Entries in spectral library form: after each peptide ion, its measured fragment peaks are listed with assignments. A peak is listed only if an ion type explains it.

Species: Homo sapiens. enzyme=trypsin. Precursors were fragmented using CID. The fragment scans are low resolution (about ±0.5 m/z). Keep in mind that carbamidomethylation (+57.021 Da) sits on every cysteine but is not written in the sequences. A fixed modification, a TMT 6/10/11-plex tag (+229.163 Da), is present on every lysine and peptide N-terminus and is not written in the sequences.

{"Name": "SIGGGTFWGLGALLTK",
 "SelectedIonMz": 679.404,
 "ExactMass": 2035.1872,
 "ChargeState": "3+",
 "mz": [376.20, 377.16, 430.16, 477.23, 478.27, 547.14, 572.21, 590.21, 591.30, 632.06, 667.67, 703.35, 724.28, 780.80, 831.37],
 "height": [59, 17, 5, 52, 14, 18, 9, 21, 8, 25, 69, 5, 52, 65, 100],
 "ion": ["y1", "y1 13C", "b2", "y2", "y2 13C", "b9(2+)", "y3-18", "y3", "y3 13C", "b11(2+)", "y10(2+) or b12(2+)", "y4", "b13(2+)", "b14(2+)", "y6"]}
Reliability: 99%

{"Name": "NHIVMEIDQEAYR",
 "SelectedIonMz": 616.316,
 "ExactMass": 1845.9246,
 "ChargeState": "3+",
 "mz": [297.77, 338.21, 347.35, 409.22, 412.81, 477.35, 481.21, 482.20, 533.94, 538.11, 591.42, 655.35, 666.25, 693.36, 719.92, 755.41, 781.24, 782.26, 1154.51],
 "height": [32, 13, 54, 15, 21, 100, 47, 11, 37, 17, 29, 10, 20, 21, 19, 22, 60, 13, 17],
 "ion": ["b3(2+)", "y2", "b4(2+)", "y3", "b5(2+)", "b6(2+)", "b2", "b2 13C", "b7(2+)", "y4", "b8(2+)", "b9(2+)", "y5", "b4", "b10(2+)", "b11(2+)", "y6", "y6 13C", "y9"]}
Reliability: 99%